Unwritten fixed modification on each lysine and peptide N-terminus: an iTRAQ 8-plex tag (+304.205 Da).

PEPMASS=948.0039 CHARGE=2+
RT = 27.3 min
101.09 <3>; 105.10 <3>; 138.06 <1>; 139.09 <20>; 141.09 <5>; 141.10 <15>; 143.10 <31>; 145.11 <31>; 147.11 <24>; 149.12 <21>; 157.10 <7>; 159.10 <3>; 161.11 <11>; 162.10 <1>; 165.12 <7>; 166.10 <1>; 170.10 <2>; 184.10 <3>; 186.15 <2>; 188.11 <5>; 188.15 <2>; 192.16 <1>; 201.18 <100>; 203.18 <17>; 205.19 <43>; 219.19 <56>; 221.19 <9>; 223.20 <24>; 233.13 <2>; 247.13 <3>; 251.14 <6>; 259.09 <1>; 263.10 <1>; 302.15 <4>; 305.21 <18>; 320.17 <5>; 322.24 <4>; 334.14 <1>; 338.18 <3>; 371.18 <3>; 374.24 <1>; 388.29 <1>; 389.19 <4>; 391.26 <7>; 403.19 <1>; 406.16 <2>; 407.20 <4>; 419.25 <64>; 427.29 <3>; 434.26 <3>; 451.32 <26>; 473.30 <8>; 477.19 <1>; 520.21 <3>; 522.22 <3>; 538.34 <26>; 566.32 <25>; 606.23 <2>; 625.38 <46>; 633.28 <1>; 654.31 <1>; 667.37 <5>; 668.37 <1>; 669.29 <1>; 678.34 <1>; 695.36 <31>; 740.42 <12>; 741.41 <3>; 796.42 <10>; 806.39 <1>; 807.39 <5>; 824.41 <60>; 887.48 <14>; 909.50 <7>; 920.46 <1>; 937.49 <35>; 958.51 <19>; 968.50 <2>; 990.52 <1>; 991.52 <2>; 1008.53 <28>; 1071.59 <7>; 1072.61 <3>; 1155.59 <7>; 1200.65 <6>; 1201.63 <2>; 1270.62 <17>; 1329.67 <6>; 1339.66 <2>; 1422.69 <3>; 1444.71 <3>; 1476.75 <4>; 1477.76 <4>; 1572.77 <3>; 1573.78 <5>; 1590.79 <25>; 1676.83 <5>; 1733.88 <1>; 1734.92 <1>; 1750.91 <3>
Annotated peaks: [(259.09, "EE internal"), (263.10, "FD internal"), (305.21, "intact tag"), (334.14, "AFD internal"), (391.26, "a1"), (406.16, "FEE internal"), (419.25, "b1"), (451.32, "y1"), (566.32, "b2"), (625.38, "y3"), (667.37, "a3"), (678.34, "b3-NH3"), (695.36, "b3"), (740.42, "y4"), (796.42, "a4"), (806.39, "b4-H2O"), (807.39, "b4-NH3"), (824.41, "b4"), (887.48, "y5"), (909.50, "a5"), (920.46, "b5-NH3"), (937.49, "b5"), (958.51, "y6"), (990.52, "b6-H2O"), (991.52, "b6-H2O M+1"), (1008.53, "b6"), (1071.59, "y7"), (1155.59, "b7"), (1200.65, "y8"), (1270.62, "b8"), (1329.67, "y9"), (1476.75, "y10"), (1477.76, "y10 M+1")]
Match: NFEEIAFDSSK
Posterior probability: 99%
Could also be: none
PTMs: only the fixed ones | Intensity explained: 44% | Bond coverage: 9 of 10 | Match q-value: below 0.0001 | Protein match: Protein disulfide-isomerase (A0A3Q1E912) | Taxon: Acanthochromis polyacanthus

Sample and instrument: The material is from Acanthochromis polyacanthus. Experimental condition: material: whole brain; time: juvenile, 5 weeks old; extract: protein, tryptic peptides, SCX fractionated; mixed channels: control and elevated CO2 (short-term, long-term, inter-generational) for sensitive and tolerant parental phenotypes. The digestion used trypsin. The experiment used Q Exactive HF as its mass spectrometer.